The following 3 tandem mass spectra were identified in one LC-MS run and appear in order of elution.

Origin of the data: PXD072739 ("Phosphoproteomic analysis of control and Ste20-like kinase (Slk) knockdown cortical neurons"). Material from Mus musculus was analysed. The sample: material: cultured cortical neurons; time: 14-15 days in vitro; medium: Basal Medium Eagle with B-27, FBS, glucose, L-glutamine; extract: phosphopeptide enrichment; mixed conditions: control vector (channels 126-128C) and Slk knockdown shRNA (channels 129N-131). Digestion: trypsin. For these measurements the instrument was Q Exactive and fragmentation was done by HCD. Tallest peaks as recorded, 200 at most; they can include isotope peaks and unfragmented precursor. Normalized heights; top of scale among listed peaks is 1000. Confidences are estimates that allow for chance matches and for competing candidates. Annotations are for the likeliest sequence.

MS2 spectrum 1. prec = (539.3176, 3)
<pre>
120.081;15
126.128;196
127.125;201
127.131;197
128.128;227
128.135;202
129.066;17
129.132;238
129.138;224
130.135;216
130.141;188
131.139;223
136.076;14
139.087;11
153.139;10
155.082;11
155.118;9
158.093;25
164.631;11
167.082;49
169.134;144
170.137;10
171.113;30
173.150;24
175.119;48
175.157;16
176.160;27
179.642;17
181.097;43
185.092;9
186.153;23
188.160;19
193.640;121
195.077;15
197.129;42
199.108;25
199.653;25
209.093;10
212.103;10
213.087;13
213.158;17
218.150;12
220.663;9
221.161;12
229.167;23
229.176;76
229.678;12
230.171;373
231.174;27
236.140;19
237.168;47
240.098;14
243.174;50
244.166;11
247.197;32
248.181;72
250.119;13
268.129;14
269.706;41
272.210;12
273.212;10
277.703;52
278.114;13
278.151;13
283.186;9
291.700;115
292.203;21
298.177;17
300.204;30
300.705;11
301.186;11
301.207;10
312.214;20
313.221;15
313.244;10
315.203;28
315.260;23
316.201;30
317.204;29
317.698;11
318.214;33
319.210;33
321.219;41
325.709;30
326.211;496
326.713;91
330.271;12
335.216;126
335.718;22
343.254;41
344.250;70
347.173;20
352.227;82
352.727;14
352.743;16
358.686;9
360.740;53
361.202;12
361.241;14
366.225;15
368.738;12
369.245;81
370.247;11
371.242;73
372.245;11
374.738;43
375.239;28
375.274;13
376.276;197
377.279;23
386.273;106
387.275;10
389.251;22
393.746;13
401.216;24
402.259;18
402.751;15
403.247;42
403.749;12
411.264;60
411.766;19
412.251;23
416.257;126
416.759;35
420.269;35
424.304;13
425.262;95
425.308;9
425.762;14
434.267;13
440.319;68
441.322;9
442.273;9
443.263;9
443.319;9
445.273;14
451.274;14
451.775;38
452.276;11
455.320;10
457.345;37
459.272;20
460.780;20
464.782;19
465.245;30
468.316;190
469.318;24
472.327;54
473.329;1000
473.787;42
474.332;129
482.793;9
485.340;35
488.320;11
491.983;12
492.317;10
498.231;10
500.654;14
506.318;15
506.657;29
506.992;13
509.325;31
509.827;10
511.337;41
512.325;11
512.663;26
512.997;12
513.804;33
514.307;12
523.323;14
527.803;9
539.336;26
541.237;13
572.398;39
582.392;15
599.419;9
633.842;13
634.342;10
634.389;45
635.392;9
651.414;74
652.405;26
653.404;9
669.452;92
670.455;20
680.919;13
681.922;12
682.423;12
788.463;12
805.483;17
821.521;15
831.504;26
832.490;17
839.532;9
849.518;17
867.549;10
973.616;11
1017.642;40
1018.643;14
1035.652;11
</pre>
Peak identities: 376.276 y1 | 473.329 y2 | 237.168 y2^2+ | 572.398 y3 | 669.452 y4 | 867.549 y6 | 386.273 b1 | 193.640 b1^2+ | 485.340 b2 | 243.174 b2^2+ | 582.392 b3 | 291.700 b3^2+ | 455.320 y2-H2O | 468.316 b2-NH3 | 283.186 b3-NH3^2+ | 651.414 b4-H3PO4 | 326.211 b4-H3PO4^2+ | 374.738 b5-H3PO4^2+ | 849.518 b6-H3PO4 | 425.262 b6-H3PO4^2+ | 465.245 b6-H2O^2+ | 473.787 b7-H3PO4^2+ | 523.323 b8-H3PO4^2+ | 457.345 a2 | 506.657 precursor-H3PO4^3+ | 169.134 internal-VP-CO | 171.113 internal-PT-CO | 181.097 internal-PT-H2O | 197.129 internal-VP | 199.108 internal-PT | 298.177 internal-TPV | 230.171 cleaved tag | 126.128 tag reporter | 127.125 tag reporter | 127.131 tag reporter | 128.128 tag reporter | 128.135 tag reporter | 129.132 tag reporter | 129.138 tag reporter | 130.135 tag reporter | 130.141 tag reporter | 131.139 tag reporter | 170.137 internal-VP-CO isotope | 231.174 cleaved tag isotope | 292.203 b3^2+ isotope | 326.713 b4-H3PO4^2+ isotope | 375.239 b5-H3PO4^2+ isotope | 377.279 y1 isotope | 387.275 b1 isotope | 425.762 b6-H3PO4^2+ isotope | 469.318 b2-NH3 isotope | 474.332 y2 isotope | 506.992 precursor-H3PO4^3+ isotope | 670.455 y4 isotope
Candidate sequences: {"(tmt)-RVPS(ph)PTPVPK(tmt)": "very likely, 95%"}
Theoretical neutral mass: 1614.9264 Da
Precursor error: +2.8 ppm
Matched intensity: 64%

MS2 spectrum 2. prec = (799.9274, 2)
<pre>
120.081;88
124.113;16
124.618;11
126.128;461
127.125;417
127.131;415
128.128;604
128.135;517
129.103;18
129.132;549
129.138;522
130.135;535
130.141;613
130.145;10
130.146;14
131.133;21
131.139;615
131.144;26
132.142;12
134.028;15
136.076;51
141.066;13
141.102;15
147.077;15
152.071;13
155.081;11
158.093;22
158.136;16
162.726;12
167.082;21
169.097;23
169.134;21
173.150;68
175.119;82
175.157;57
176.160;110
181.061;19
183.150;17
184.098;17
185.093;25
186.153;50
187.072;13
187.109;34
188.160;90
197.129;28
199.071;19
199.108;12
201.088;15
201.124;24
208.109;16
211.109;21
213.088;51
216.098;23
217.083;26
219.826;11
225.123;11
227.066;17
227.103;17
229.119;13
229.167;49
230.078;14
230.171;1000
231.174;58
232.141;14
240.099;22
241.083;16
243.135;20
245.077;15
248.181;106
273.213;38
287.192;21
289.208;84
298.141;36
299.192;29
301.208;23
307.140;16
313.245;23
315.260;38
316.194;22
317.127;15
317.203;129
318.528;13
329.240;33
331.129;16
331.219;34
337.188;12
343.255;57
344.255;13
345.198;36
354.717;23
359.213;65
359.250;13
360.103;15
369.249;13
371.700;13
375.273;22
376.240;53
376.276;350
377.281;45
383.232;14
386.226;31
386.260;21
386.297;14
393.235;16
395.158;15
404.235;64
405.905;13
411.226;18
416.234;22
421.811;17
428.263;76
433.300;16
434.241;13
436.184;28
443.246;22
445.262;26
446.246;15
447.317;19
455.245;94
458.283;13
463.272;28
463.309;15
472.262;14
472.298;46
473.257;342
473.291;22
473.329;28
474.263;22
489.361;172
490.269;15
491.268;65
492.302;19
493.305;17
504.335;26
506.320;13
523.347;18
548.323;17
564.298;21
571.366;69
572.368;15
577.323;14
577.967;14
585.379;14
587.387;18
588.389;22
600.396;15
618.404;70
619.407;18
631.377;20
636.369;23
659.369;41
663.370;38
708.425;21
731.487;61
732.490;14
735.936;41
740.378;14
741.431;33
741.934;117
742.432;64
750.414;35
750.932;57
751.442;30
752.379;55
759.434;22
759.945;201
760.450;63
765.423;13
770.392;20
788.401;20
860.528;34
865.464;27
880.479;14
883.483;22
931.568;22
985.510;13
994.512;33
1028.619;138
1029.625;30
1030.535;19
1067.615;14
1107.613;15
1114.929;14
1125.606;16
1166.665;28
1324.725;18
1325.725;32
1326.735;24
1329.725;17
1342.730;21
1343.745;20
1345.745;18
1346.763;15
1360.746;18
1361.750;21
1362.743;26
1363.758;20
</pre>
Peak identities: 376.276 y1 | 489.361 y2 | 618.404 y3 | 731.487 y4 | 860.528 y5 | 931.568 y6 | 1028.619 y7 | 317.203 b1 | 404.235 b2 | 359.250 y1-NH3 | 600.396 y3-H2O | 386.226 b2-H2O | 473.257 b3-H3PO4 | 770.392 b6-H3PO4 | 1125.606 b9-H3PO4 | 289.208 a1 | 376.240 a2 | 750.932 precursor-H3PO4^2+ | 298.141 internal-PAE | 411.226 internal-PAEL | 230.171 cleaved tag | 126.128 tag reporter | 127.125 tag reporter | 127.131 tag reporter | 128.128 tag reporter | 128.135 tag reporter | 129.132 tag reporter | 129.138 tag reporter | 130.135 tag reporter | 130.141 tag reporter | 130.145 tag reporter | 130.146 tag reporter | 131.133 tag reporter | 131.139 tag reporter | 131.144 tag reporter | 132.142 tag reporter isotope | 231.174 cleaved tag isotope | 377.281 y1 isotope | 474.263 b3-H3PO4 isotope | 619.407 y3 isotope | 732.490 y4 isotope | 1029.625 y7 isotope
Candidate sequences: {"(tmt)-SSS(ph)PAELELK(tmt)": "near certain, 99%"}
Theoretical neutral mass: 1597.8370 Da
Precursor error: +2.0 ppm
Matched intensity: 65%

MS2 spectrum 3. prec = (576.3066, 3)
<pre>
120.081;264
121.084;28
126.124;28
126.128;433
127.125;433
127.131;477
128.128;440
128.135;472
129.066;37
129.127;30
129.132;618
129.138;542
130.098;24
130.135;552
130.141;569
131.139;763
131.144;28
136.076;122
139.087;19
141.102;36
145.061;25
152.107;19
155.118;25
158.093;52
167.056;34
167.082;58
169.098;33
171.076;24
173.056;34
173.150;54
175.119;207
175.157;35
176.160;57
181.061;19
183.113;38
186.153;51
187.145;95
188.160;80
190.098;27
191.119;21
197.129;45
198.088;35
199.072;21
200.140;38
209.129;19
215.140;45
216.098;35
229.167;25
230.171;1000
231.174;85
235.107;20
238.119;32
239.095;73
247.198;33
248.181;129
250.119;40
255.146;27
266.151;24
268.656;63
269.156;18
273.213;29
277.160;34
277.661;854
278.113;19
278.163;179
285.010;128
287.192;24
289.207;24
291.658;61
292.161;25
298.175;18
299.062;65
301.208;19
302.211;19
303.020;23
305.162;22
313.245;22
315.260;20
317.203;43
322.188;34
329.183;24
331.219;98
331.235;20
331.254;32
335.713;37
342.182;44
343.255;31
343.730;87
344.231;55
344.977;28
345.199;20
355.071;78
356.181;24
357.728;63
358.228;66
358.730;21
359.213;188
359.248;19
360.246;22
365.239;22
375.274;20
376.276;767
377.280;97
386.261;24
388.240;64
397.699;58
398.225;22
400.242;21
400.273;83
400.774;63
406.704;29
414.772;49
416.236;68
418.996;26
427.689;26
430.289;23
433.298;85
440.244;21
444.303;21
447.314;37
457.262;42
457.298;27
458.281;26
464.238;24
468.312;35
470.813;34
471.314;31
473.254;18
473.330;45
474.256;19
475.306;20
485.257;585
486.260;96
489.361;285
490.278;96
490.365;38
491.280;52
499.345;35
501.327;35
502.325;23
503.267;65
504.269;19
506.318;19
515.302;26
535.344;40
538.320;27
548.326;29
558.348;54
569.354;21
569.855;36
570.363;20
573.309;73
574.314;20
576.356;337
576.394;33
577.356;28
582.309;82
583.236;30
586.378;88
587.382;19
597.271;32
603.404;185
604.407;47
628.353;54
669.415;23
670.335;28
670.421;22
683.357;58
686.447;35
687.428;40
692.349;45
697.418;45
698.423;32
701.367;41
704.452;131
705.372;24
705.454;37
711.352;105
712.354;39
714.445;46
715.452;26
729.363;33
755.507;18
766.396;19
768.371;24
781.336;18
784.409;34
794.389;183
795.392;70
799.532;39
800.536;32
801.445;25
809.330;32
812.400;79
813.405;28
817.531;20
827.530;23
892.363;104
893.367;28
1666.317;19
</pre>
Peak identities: 376.276 y1 | 489.361 y2 | 603.404 y3 | 704.452 y4 | 817.531 y5 | 359.213 b1 | 416.236 b2 | 583.236 b3 | 809.330 b5 | 359.248 y1-NH3 | 586.378 y3-NH3 | 686.447 y4-H2O | 687.428 y4-NH3 | 799.532 y5-H2O | 398.225 b2-H2O | 485.257 b3-H3PO4 | 582.309 b4-H3PO4 | 711.352 b5-H3PO4 | 812.400 b6-H3PO4 | 892.363 b6-H2O | 331.219 a1 | 388.240 a2 | 781.336 a5 | 329.183 internal-LTN | 230.171 cleaved tag | 126.124 tag reporter | 126.128 tag reporter | 127.125 tag reporter | 127.131 tag reporter | 128.128 tag reporter | 128.135 tag reporter | 129.127 tag reporter | 129.132 tag reporter | 129.138 tag reporter | 130.135 tag reporter | 130.141 tag reporter | 131.139 tag reporter | 131.144 tag reporter | 231.174 cleaved tag isotope | 377.280 y1 isotope | 486.260 b3-H3PO4 isotope | 490.365 y2 isotope | 587.382 y3-NH3 isotope | 604.407 y3 isotope | 705.454 y4 isotope | 712.354 b5-H3PO4 isotope | 800.536 y5-H2O isotope | 813.405 b6-H3PO4 isotope | 893.367 b6-H2O isotope
Candidate sequences: {"(tmt)-EGS(ph)PETLTNLK(tmt)": "near certain, 98%"}
Theoretical neutral mass: 1725.8956 Da
Precursor error: +1.4 ppm
Matched intensity: 57%